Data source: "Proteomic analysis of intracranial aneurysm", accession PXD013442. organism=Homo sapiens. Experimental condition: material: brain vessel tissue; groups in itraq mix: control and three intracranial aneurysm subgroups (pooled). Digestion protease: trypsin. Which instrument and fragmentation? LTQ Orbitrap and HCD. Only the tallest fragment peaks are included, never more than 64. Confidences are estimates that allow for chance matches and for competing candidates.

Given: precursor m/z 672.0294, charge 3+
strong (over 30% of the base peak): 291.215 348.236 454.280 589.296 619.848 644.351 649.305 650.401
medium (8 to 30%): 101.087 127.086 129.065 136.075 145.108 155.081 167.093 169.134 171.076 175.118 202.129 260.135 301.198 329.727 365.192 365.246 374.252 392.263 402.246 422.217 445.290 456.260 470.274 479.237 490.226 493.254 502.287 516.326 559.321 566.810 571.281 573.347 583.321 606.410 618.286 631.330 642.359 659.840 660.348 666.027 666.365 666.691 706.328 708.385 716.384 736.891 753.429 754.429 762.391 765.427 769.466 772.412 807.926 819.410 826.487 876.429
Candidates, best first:
1. (itraq4)-SEEQLK(itraq4)EEGIEYK(itraq4) (high)
Modified residues: an iTRAQ 4-plex tag on the N-terminus, an iTRAQ 4-plex tag on K6 and an iTRAQ 4-plex tag on K13
Molecular formula: C80[13C]9H144N19[15N]3O30
Precursor mass error: +1.6 ppm
Share of listed intensity explained: 29%
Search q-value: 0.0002
Species: Homo sapiens
Neutral mass: 2013.066 Da
Peak annotations: 291.215 = y1 | 454.280 = y2 | 145.108 = tag ion | 631.330 = b8++ | 666.365 = precursor-H2O+++ iso1 | 660.348 = b9++ iso1 | 490.226 = b3 | 659.840 = b9++ | 502.287 = b6++ | 566.810 = b7++ | 642.359 = y8++ | 753.429 = y5 | 666.027 = precursor-H2O+++ | 618.286 = b4 | 583.321 = y3 | 136.075 = imm Y | 716.384 = b10++